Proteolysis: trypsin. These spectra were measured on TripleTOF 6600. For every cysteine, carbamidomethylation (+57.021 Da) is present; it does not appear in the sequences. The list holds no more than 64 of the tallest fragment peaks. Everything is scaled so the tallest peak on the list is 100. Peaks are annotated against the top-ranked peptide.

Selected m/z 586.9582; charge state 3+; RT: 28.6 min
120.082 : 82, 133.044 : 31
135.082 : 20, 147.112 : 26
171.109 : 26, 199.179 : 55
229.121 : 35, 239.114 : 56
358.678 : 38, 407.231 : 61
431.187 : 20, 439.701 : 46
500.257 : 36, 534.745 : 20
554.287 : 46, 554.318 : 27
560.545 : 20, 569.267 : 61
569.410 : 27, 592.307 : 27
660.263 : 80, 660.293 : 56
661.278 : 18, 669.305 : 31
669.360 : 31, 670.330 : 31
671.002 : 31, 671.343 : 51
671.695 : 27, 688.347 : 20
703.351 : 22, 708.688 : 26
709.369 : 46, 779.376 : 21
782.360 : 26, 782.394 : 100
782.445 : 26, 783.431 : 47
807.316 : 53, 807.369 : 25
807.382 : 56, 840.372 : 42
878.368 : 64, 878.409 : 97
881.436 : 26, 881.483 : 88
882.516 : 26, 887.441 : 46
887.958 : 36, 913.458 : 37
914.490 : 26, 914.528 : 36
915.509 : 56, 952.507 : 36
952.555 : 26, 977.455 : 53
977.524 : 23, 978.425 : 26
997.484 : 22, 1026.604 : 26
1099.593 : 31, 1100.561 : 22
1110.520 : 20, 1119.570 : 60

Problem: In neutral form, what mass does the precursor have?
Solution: 1757.853 Da, obtained as 3 × (m/z − 1.00728).

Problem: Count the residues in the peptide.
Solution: Peptide length = 15 residues.

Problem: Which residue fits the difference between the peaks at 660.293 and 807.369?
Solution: Peak-to-peak difference 147.076; matches phenylalanine (F), residue mass 147.068.

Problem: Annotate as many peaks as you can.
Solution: y1 +K (147.112) | y3 +PY (407.231) | y4 +F (554.287) | y5 +D (669.305) | y6 +I (782.394) | y7 +V (881.483) | y8 +A (952.507) | y9 +F (1099.593) | y12++ +TGC (709.369) | b5 (500.257) | b6 +C (660.293) | b7 +F (807.369) | b8 +A (878.409) | b8++ (439.701) | b9 +V (977.455) | b8-NH3++ (431.187) | immonium F (120.082) | immonium C(cam) (133.044)

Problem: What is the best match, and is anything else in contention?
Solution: RANTGCFAVIDFPYK
Reliability: confident, 99%
Could also be: none close